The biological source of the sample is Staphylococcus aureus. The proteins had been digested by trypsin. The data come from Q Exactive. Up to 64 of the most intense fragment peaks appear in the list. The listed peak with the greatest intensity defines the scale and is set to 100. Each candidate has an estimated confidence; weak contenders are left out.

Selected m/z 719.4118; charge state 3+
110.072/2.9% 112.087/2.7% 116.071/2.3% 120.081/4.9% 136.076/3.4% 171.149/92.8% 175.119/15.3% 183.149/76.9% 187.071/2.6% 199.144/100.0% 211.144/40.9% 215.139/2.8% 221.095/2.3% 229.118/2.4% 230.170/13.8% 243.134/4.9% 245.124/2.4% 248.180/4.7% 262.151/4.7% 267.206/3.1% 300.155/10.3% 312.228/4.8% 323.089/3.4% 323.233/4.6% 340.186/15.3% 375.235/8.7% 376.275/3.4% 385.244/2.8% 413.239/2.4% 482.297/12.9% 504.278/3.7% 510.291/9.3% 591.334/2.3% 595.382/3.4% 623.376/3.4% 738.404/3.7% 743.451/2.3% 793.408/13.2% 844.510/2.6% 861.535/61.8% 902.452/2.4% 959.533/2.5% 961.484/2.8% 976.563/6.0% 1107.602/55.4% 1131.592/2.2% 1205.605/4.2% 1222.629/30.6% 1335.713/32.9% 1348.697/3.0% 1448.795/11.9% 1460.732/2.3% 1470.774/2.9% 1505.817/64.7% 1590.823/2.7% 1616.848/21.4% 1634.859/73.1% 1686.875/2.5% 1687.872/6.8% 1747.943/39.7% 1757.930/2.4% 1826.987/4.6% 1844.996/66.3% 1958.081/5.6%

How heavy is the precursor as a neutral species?
It is 2155.214 Da, since (m/z − 1.00728) × 3 gives that value.

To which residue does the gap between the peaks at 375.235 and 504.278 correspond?
That is a gap of 129.043, so it matches glutamate (E) (residue mass 129.043).

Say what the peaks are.
- y1 +R, 175.119
- y2 +S, 262.151
- y3 +I, 375.235
- y4 +E, 504.278
- y5 +K(tmt), 861.535
- y6 +D, 976.563
- y7 +M, 1107.602
- y8 +D, 1222.629
- y9 +I, 1335.713
- y10 +L, 1448.795
- y11 +G, 1505.817
- y12 +E, 1634.859
- y13 +L, 1747.943
- y14 +P, 1844.996
- y15 +L, 1958.081
- b2 +VV, 199.144
- b3 +L, 312.228
- y2-NH3, 245.124
- y5-NH3, 844.510
- y6-NH3, 959.533
- y8-NH3, 1205.605
- y12-H2O, 1616.848
- y14-H2O, 1826.987
- a2, 171.149
- internal-LP-CO, 183.149
- internal-EG, 187.071
- internal-LP, 211.144
- internal-LE-CO, 215.139
- internal-ID, 229.118
- internal-LE, 243.134
- internal-LEG, 300.155
- internal-PLE, 340.186
- internal-LEGL, 413.239
- internal-PLEGL, 510.291
- internal-PLEGLI, 623.376
- immonium R-NH3, 112.087
- tag ion, 230.170

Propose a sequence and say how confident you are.
VVLPLEGLIDMDK(tmt)EISR, firm

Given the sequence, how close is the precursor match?
The calculated m/z comes out at 719.4115, for an error of +0.5 ppm.

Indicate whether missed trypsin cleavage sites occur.
After K13; 1 in total.